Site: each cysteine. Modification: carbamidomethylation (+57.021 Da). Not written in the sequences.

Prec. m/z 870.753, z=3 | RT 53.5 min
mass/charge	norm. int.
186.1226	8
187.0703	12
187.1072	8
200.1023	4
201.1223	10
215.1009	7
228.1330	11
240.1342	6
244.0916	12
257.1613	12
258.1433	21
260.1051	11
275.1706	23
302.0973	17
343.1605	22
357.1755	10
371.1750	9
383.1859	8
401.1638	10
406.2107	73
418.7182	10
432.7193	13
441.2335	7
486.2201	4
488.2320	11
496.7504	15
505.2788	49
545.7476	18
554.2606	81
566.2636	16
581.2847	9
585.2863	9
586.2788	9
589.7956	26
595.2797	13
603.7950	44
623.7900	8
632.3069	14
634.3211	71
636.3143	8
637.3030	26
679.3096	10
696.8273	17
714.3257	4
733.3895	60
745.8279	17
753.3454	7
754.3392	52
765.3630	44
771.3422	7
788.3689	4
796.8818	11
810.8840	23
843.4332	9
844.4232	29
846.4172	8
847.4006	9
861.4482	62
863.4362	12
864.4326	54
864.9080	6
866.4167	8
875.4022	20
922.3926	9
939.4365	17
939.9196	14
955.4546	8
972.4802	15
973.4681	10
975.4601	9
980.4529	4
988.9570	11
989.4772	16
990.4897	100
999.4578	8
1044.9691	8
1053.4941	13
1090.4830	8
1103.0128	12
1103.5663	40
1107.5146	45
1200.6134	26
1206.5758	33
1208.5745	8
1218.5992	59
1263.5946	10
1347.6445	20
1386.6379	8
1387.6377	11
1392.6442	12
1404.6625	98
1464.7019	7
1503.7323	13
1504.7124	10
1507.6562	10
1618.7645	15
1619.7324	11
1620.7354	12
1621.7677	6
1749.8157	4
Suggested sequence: GKENHAQVQDVGEDLEQVEVMQK
Estimated confidence: 0.99
Mods: none
Elemental formula: C108H176N32O41S
Monoisotopic mass: 2609.2391 Da
Intensity explained: 84%
Bonds covered: 18 of 22
Observed mass: 2609.237 Da
Order taken from the database: G1-K2, E3-H5, Q22-K23
Peak assignments:
ion	m/z
b2	186.1226
int(GE)	187.0703
int(DV-CO)	187.1072
int(AQ)	200.1023
int(DV)	215.1009
int(QV)	228.1330
int(EN)	244.0916
y2-H2O	257.1613
y2-NH3	258.1433
int(MQ)	260.1051
y2	275.1706
int(GED)	302.0973
int(VQD)	343.1605
int(EQV)	357.1755
b7++	383.1859
int(DVGE)	401.1638
y3	406.2107
b8++	432.7193
int(DLEQ)	486.2201
b9-NH3++	488.2320
b9++	496.7504
y4	505.2788
b10-NH3++	545.7476
b10++	554.2606
b5	566.2636
b11-NH3++	595.2797
b11++	603.7950
b12-NH3++	623.7900
b12++	632.3069
y5	634.3211
b6	637.3030
b13++	696.8273
y6	733.3895
b14-NH3++	745.8279
b14++	754.3392
b7	765.3630
b15++	810.8840
y7-H2O	843.4332
y7-NH3	844.4232
b8-H2O	846.4172
b8-NH3	847.4006
y7	861.4482
b8	864.4326
y15-H2O++	864.9080
b16++	875.4022
b17++	939.4365
y8-H2O	972.4802
y8-NH3	973.4681
b9-NH3	975.4601
b18-NH3++	980.4529
b18++	988.9570
y8	990.4897
b19-NH3++	1044.9691
b19++	1053.4941
b10-NH3	1090.4830
b20++	1103.0128
y9	1103.5663
b10	1107.5146
b11	1206.5758
y10	1218.5992
b12	1263.5946
y11	1347.6445
y12-H2O	1386.6379
y12-NH3	1387.6377
b13	1392.6442
y12	1404.6625
y13	1503.7323
y14	1618.7645
b16	1749.8157

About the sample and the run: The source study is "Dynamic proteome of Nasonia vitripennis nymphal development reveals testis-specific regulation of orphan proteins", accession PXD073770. Species: Nasonia vitripennis. The digesting enzyme was trypsin. Mass spectrometer: Q Exactive HF.